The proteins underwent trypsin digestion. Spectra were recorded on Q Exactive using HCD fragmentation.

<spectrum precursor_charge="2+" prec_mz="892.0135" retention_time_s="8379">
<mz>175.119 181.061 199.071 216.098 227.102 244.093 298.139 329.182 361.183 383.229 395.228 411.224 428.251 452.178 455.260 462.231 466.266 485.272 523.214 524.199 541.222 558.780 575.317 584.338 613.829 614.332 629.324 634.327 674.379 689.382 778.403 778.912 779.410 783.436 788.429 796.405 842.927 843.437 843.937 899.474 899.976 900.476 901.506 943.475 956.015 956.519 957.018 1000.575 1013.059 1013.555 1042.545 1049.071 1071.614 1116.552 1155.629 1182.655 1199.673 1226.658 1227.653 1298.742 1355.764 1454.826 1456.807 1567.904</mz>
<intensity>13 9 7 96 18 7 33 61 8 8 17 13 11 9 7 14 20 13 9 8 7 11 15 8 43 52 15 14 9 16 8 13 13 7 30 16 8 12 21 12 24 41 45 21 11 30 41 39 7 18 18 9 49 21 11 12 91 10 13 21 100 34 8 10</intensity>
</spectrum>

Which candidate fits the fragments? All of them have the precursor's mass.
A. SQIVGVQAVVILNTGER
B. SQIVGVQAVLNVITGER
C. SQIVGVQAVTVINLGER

SQIVGVQAVLNVITGER, labeled B.

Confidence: 0.90
What each peak is: {"175.119": "y1", "361.183": "y3", "462.231": "y4", "575.317": "y5", "674.379": "y6", "788.429": "y7", "901.506": "y8", "1000.575": "y9", "1071.614": "y10", "1199.673": "y11", "1298.742": "y12", "1355.764": "y13", "1454.826": "y14", "1567.904": "y15", "216.098": "b2", "329.182": "b3", "428.251": "b4", "485.272": "b5", "584.338": "b6", "783.436": "b8", "1182.655": "y11-NH3", "199.071": "b2-NH3", "411.224": "b4-NH3"}